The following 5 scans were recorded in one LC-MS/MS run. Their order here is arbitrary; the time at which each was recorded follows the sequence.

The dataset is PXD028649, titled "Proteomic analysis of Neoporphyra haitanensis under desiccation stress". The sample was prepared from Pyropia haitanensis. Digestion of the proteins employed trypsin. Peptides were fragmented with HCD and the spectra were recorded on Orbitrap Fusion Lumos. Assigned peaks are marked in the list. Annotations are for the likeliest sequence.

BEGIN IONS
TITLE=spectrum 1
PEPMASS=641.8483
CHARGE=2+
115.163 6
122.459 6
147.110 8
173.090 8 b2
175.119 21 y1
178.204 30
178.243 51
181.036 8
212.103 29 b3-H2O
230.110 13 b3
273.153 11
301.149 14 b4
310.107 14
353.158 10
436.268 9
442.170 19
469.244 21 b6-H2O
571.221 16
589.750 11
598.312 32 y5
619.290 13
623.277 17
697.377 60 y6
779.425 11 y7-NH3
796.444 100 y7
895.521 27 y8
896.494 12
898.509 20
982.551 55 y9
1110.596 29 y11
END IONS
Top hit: ATGASVVVNATHR
ID confidence: 0.99
Recorded at 12.1 min

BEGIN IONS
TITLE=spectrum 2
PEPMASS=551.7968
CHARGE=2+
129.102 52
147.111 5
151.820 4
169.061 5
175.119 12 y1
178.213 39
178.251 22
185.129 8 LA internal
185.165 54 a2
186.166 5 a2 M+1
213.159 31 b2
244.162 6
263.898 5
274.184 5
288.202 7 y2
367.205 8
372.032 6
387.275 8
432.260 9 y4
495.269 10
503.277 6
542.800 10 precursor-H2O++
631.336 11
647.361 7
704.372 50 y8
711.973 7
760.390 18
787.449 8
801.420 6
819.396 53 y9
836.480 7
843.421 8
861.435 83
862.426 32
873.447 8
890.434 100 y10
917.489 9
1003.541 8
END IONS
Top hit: VLADGGSAGSLR
ID confidence: 0.99
Recorded at 13.9 min

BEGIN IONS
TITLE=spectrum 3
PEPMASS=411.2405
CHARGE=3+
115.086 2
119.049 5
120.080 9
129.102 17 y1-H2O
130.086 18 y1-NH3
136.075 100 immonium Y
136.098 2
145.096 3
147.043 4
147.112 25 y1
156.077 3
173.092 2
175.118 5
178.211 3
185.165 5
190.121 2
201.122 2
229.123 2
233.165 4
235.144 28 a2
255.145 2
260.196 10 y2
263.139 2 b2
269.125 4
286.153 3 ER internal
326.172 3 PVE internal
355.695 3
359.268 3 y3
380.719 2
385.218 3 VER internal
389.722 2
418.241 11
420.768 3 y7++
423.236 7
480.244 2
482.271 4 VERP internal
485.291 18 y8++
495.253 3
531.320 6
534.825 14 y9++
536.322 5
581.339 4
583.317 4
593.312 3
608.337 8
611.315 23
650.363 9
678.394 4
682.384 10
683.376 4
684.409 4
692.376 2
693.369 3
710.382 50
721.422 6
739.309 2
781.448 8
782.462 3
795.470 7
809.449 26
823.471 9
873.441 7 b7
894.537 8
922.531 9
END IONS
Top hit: YVERPVEVIK
ID confidence: 0.99
Recorded at 17.5 min

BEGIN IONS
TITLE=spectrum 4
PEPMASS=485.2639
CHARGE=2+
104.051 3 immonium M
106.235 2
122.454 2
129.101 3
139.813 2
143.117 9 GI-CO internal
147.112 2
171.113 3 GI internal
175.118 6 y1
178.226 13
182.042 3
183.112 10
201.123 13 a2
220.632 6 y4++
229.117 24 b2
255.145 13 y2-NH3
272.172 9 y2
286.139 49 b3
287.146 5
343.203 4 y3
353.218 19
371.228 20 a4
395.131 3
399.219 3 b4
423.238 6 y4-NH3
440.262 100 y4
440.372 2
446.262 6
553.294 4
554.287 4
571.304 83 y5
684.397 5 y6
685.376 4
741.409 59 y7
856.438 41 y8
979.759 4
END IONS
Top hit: LDGIMPAPR
ID confidence: 0.99
Recorded at 25.5 min

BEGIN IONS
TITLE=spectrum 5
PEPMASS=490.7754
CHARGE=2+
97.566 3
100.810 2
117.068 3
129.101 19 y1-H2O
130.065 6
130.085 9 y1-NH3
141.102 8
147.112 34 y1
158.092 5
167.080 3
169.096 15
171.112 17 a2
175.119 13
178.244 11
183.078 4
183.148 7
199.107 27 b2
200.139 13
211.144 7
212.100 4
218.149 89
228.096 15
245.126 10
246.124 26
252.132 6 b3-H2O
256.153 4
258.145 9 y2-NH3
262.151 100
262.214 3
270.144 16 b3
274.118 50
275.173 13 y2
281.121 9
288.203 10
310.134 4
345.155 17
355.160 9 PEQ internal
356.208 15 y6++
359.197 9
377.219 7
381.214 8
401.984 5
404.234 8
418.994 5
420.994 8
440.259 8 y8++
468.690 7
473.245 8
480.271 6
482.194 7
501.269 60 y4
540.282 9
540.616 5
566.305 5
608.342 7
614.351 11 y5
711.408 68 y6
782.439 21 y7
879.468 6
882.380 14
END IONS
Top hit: TPAPLPEQK
ID confidence: 0.99
Recorded at 11.5 min